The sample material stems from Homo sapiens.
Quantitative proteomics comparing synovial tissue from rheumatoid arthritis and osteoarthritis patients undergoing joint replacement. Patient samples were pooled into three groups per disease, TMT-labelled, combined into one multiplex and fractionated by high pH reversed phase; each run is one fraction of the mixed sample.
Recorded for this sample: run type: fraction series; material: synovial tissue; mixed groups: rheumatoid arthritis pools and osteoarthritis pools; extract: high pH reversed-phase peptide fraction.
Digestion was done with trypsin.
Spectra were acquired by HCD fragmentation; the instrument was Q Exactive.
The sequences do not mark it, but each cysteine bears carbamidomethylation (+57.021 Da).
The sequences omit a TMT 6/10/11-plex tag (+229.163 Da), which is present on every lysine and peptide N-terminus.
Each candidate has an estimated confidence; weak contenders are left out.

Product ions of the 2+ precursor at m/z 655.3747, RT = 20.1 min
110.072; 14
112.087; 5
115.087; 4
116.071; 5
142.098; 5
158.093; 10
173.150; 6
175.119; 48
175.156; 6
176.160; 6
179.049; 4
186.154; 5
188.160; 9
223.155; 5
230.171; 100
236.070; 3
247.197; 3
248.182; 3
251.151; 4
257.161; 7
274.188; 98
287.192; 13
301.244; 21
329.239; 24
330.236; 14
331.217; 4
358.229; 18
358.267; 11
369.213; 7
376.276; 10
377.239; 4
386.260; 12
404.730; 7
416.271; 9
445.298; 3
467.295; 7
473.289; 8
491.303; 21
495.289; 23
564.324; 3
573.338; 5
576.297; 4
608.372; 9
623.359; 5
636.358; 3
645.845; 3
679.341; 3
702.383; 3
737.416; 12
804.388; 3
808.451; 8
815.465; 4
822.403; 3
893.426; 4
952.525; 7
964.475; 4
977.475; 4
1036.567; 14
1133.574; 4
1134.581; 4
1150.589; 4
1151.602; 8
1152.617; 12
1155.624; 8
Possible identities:
#1 QHIEAIDVR, near certain, 99%
Mods: only the fixed ones
Calculated mass: 1308.7353 Da
Precursor error: -0.3 ppm
Bond coverage: 7 of 8
Source protein: Apolipoprotein B-100 (APOB, P04114)
Protein positions: 2287-2295
Species: Homo sapiens
Residues whose order the peaks leave open: I6-D7
Assignments: cleaved tag at 230.171, y2 at 274.188, y1 at 175.119, b2 at 495.289, b1 at 358.229, imm H at 110.072, b7 at 1036.567, a1 at 330.236, b4 at 737.416, y1-NH3 at 158.093, b3 at 608.372, b5 at 808.451, a2 at 467.295, y8 at 952.525, b5²⁺ at 404.730, b4²⁺ at 369.213, y2-NH3 at 257.161, int HI-CO at 223.155, imm R-NH3 at 112.087, y5 at 573.338, int HI at 251.151, y7 at 815.465, y6 at 702.383